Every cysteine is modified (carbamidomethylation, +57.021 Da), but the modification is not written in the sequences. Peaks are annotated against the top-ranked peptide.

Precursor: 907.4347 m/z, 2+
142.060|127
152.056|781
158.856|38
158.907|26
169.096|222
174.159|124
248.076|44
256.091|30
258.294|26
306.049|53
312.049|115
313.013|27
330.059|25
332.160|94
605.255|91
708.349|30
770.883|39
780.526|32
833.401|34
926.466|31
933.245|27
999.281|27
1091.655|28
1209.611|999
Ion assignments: y7 at 708.349, y9 at 926.466, y12 at 1209.611, y15^2 at 770.883, b6 at 605.255, b3-H2O at 256.091, int. PAY at 332.160
Putative peptide: GSEPAYPSVFAATSSTNK
Chance of being right: 60%
Measured neutral mass: 1812.855 Da

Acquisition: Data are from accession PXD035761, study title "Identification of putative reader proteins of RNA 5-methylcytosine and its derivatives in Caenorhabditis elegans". This sample is of Caenorhabditis elegans origin. Sample details: material: whole worm lysate, RNA bait pulldown; time: gravid adult; medium: NGM plates with E. coli HB101. Peptides were produced with trypsin as the protease. The mass spectrometer used for acquisition was Q Exactive. Charge deconvolution was applied to those fragments whose charge was readable.